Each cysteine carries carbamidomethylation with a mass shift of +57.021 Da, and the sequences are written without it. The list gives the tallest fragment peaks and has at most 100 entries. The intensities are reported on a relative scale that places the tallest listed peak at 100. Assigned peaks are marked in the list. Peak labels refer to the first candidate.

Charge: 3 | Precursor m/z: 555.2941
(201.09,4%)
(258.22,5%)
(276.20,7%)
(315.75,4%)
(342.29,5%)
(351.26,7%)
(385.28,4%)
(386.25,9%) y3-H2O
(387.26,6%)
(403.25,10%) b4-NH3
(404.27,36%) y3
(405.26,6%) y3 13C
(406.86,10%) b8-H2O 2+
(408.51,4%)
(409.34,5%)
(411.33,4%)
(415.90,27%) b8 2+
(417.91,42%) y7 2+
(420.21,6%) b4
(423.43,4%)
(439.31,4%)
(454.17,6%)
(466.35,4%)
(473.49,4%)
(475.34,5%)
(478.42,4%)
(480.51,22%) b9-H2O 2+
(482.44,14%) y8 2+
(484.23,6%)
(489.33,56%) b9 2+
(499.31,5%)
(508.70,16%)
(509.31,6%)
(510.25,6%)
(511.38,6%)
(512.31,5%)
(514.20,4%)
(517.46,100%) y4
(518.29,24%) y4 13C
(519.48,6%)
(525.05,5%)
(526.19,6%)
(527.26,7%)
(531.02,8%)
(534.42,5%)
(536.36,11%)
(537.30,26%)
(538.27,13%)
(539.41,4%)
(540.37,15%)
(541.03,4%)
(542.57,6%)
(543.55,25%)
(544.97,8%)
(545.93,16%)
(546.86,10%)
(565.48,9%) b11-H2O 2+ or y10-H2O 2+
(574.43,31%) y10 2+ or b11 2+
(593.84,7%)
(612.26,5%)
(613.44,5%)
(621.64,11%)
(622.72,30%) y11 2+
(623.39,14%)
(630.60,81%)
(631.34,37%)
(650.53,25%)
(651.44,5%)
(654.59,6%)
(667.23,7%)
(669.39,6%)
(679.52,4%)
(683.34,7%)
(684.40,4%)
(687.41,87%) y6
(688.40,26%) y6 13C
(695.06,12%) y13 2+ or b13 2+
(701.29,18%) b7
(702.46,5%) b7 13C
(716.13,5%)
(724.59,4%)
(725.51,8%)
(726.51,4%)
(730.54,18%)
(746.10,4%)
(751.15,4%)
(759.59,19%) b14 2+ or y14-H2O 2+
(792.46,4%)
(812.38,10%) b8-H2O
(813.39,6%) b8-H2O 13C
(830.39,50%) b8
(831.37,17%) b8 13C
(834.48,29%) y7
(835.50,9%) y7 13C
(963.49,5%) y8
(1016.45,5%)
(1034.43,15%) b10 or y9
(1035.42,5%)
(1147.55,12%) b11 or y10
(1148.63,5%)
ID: QFGSPLAEFGLIQEK (99%)
Modifications: none; Calculated monoisotopic mass: 1662.8617 Da; Mass error: -0.8 ppm; Measured neutral mass: 1662.860 Da

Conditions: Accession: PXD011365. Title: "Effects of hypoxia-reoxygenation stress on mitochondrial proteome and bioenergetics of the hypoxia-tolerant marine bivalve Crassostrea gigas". organism=Magallana gigas. Experimental condition: material: gill mitochondria; extract: phosphoprotein-enriched mitochondrial proteins. The protein sample was treated with trypsin for digestion. The fragment scans are low resolution (about ±0.5 m/z).